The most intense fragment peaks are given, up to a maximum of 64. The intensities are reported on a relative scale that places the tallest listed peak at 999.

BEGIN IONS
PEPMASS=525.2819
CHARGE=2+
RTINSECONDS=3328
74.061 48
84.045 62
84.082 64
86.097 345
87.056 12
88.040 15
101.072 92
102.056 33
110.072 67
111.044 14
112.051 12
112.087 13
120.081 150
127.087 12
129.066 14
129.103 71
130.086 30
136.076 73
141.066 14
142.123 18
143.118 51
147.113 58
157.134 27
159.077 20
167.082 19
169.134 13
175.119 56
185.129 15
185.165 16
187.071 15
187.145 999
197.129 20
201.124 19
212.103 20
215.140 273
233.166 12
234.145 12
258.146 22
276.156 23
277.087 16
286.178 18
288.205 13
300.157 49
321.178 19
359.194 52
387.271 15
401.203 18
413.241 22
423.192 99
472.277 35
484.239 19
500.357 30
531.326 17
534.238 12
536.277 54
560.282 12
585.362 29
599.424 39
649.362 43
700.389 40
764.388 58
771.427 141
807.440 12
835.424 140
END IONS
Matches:
  TLADIIM(ox)EK [confident, 99%]
Modified residues: oxidation on M7
Precursor error: +1.7 ppm
Matched intensity: 77%
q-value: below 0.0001
From protein: Bystin (BYSL, Q13895)
Location: 146-154
Species: Homo sapiens
Order taken from the database: T1-L2
Assignments: {"a2": 187.15, "immonium L/I": 86.10, "b2": 215.14, "y7-CH4SO": 771.43, "y7": 835.42, "y3": 423.19, "y1-H2O": 129.10, "immonium K-NH3": 84.08, "immonium E-H2O": 84.05, "y1": 147.11, "y6": 764.39, "y4": 536.28, "y3-CH4SO": 359.19, "internal-LAD": 300.16, "a1": 74.06, "y5": 649.36, "y6-CH4SO": 700.39, "y4-CH4SO": 472.28, "immonium E": 102.06, "y1-NH3": 130.09, "y5-CH4SO": 585.36, "internal-LA-CO": 157.13, "y2": 276.16, "y2-H2O": 258.15, "internal-LADI": 413.24, "b2-H2O": 197.13, "internal-AD-CO": 159.08, "b3": 286.18, "b4": 401.20, "internal-M(ox)E": 277.09, "immonium D": 88.04, "internal-AD": 187.07, "internal-LA": 185.13}

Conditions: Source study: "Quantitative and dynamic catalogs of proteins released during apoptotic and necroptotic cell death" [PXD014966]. The sample was taken from Homo sapiens. Sample details: treatment: vehicle (DMSO); time: 7 h; method: label-free. Enzyme used for proteolysis: trypsin. The method of fragmentation was HCD.